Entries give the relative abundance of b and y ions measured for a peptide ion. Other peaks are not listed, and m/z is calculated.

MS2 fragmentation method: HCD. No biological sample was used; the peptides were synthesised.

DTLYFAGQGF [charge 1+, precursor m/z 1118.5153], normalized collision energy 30
166.086 = 12 y_1 / 217.082 = 18 b_2 / 223.108 = 5 y_2 / 330.166 = 100 b_3 / 351.166 = 14 y_3
408.188 = 9 y_4 / 479.225 = 13 y_5 / 493.229 = 55 b_4 / 626.293 = 12 y_6 / 640.298 = 20 b_5
711.335 = 12 b_6 / 768.356 = 5 b_7 / 789.357 = 4 y_7

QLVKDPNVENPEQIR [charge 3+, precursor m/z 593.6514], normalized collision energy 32
175.119 = 7 y_1 / 242.150 = 5 b_2 / 288.203 = 3 y_2 / 321.682 = 37 y_5(2+) / 341.218 = 3 b_3
378.704 = 4 y_6(2+) / 398.222 = 4 b_7(2+) / 416.262 = 13 y_3 / 545.304 = 13 y_4 / 584.340 = 4 b_5
598.307 = 5 y_10(2+) / 642.357 = 100 y_5 / 719.868 = 3 y_12(2+) / 756.400 = 69 y_6 / 769.402 = 5 y_13(2+)
795.436 = 9 b_7 / 885.442 = 41 y_7 / 894.504 = 2 b_8 / 984.511 = 7 y_8 / 1023.547 = 1 b_9
1195.607 = 5 y_10 / 1310.634 = 1 y_11

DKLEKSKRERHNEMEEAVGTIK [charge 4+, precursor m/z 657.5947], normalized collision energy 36
147.113 = 91 y_1 / 244.129 = 29 b_2 / 260.197 = 34 y_2 / 357.213 = 13 b_3 / 361.245 = 6 y_3
418.266 = 18 y_4 / 486.256 = 4 b_4 / 517.334 = 7 y_5 / 550.961 = 5 b_13(3+) / 588.372 = 10 y_6
594.641 = 4 b_14(3+) / 600.300 = 1 y_15(3+) / 635.865 = 2 b_10(2+) / 637.655 = 11 b_15(3+) / 642.999 = 2 y_16(3+)
672.009 = 9 y_17(3+) / 679.324 = 2 y_12(2+) / 680.669 = 24 b_16(3+) / 704.348 = 40 b_17(3+) / 714.708 = 17 y_18(3+)
717.414 = 6 y_7 / 737.371 = 5 b_18(3+) / 756.378 = 10 b_19(3+) / 757.375 = 5 y_13(2+) / 757.722 = 50 y_19(3+)
795.417 = 100 y_20(3+) / 821.896 = 2 y_14(2+) / 825.937 = 5 b_13(2+) / 846.457 = 5 y_8 / 891.457 = 6 b_14(2+)
899.947 = 5 y_15(2+) / 955.979 = 7 b_15(2+) / 977.497 = 4 y_9 / 1007.510 = 4 y_17(2+) / 1020.500 = 11 b_16(2+)
1056.019 = 21 b_17(2+) / 1105.553 = 11 b_18(2+) / 1106.540 = 6 y_10 / 1134.063 = 10 b_19(2+) / 1184.587 = 4 b_20(2+)

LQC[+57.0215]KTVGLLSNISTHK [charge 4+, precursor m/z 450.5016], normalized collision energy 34
147.113 = 28 y_1 / 242.150 = 27 b_2 / 284.172 = 35 y_2 / 293.171 = 3 y_5(2+) / 385.219 = 22 y_3
393.709 = 8 y_7(2+) / 394.210 = 7 b_7(2+) / 402.181 = 9 b_3 / 450.251 = 42 y_8(2+) / 450.752 = 18 b_8(2+)
472.251 = 100 y_4 / 530.276 = 4 b_4 / 535.304 = 5 y_10(2+) / 550.810 = 3 b_10(2+) / 585.336 = 28 y_5
631.323 = 10 b_5 / 635.362 = 3 y_12(2+) / 699.378 = 24 y_6 / 730.392 = 3 b_6 / 786.410 = 47 y_7
787.413 = 42 b_7 / 899.495 = 11 y_8 / 900.497 = 22 b_8